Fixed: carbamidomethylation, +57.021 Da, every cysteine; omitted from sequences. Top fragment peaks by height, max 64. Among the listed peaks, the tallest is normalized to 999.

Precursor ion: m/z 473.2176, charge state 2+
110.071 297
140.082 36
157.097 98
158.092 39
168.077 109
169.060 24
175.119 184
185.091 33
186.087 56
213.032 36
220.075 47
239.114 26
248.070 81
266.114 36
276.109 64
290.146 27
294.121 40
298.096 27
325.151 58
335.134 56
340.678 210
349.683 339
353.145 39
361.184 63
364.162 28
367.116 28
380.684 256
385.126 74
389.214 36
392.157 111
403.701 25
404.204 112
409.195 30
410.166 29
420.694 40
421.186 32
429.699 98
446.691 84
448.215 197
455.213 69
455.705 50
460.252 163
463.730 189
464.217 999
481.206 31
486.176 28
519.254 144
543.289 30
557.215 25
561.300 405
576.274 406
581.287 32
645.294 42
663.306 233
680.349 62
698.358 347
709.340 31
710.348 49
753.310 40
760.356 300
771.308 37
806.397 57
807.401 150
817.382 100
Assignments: 110.071 imm(H); 158.092 y1-NH3; 175.119 y1; 220.075 a2; 239.114 internal HT; 248.070 b2; 290.146 y2; 298.096 internal CH; 340.678 y6-H2O++; 349.683 y6++; 367.116 b3-H2O; 385.126 b3; 389.214 y3; 420.694 y7-H2O++; 421.186 y7-NH3++; 429.699 y7++; 460.252 y4; 486.176 b4; 543.289 y5-H2O; 557.215 b5; 561.300 y5; 680.349 y6-H2O; 698.358 y6; 771.308 b7
Peptide: SCHTAVDR
Confidence in the match: 90%
Lower-ranked matches: n/a
Chemical formula: C36H60N14O14S | Theoretical neutral mass: 944.4134 Da | Bonds covered: 7 of 7

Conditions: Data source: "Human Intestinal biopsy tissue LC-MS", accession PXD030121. Sample origin: Homo sapiens. Proteomic analysis of colon biopsy tissue from ulcerative colitis patients, comparing responders and non-responders to infliximab, and severe versus mild disease without infliximab history. The aim is to identify candidate drug targets and predictors of non-response to infliximab. Sample conditions: material: colon biopsy tissue; clinical group: severe ulcerative colitis; treatment: none (no infliximab history). Peptides were produced with trypsin as the protease. Run on Orbitrap Exploris 480, fragmented with HCD.